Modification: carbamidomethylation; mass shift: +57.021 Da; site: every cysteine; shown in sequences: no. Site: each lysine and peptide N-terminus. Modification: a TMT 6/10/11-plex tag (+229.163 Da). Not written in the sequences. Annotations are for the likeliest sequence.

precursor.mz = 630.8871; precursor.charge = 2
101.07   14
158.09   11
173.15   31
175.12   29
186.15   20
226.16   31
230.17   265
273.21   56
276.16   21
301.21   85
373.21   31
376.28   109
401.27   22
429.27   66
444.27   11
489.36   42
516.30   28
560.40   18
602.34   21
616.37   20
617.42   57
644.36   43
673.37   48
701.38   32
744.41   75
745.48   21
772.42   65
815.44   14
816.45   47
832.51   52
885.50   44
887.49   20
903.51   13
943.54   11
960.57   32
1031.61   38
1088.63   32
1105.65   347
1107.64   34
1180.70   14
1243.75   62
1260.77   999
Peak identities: y1 +K = 376.28; y2 +L = 489.36; y3 +A = 560.40; y4 +G = 617.42; y5 +Q = 745.48; y6 +S = 832.51; y7 +Q = 960.57; b1 +A = 301.21; b2 +Q = 429.27; b3 +S = 516.30; b4 +Q = 644.36; b5 +G = 701.38; b6 +A = 772.42; b7 +L = 885.50; y7-17 = 943.54; a1 = 273.21; a2 = 401.27; a4 = 616.37; precursor = 1260.77; imm. Q = 101.07; intact tag = 230.17
Top candidate: AQSQGALK (prob. 99%)
Modified residues: only the fixed ones; Formula: C49[13C]8H99N13[15N]2O16; Error: -0.5 ppm; Explained intensity: 69%; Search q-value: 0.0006; From protein: Glyceraldehyde-3-phosphate dehydrogenase (gapA, Q0K700)

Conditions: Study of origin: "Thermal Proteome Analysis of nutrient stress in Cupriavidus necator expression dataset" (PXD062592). Sample source (organism): Cupriavidus necator H16. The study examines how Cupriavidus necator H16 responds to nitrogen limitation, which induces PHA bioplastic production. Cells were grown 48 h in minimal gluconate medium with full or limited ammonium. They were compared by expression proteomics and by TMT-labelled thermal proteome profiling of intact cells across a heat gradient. Cleavage enzyme: trypsin. The peptides were measured on Q Exactive. Processing: isotope clusters collapsed and converted to charge 1; other peaks left as measured.